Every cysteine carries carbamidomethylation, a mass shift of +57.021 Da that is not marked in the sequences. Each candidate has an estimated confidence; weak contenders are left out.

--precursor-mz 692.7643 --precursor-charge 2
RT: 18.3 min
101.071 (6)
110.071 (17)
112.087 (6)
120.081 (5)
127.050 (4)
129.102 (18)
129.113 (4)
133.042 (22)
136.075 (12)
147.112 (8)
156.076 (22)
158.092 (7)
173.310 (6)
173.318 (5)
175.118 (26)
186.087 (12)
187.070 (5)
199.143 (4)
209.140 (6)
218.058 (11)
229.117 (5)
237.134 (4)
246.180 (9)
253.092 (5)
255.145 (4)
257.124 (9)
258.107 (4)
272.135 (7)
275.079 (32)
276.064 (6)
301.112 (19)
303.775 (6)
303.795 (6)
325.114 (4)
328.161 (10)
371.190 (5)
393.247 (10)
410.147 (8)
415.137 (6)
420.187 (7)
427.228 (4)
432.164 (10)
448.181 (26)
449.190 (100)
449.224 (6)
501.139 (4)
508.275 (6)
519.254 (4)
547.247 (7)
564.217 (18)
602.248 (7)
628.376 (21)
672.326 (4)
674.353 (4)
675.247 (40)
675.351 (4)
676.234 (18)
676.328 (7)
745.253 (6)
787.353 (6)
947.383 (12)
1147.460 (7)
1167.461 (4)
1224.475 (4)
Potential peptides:
  CGGYCDSSAVATH (prob. 0.99)
Mass error: -3.1 ppm | Bond coverage: 9 of 12 | Neutral mass: 1383.514 Da | Termini: one end was not made by the enzyme | Stretches of unproven order: C1-G2, S7-A9
Peak identities:
156.076	y1 +H
257.124	y2 +T
328.161	y3 +A
427.228	y4 +V
672.326	y7 +SSA
787.353	y8 +D
947.383	y9 +C
1167.461	y11 +GY
218.058	b2 +CG
275.079	b3 +G
133.042	a1
110.071	imm H
136.075	imm Y

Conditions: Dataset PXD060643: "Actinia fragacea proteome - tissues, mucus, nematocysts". The sample derives from Actinia fragacea. Experimental condition: extract: SDT buffer protein extract, trypsin digest. The proteins had been digested by trypsin. MS/MS on Q Exactive HF, fragmentation by HCD.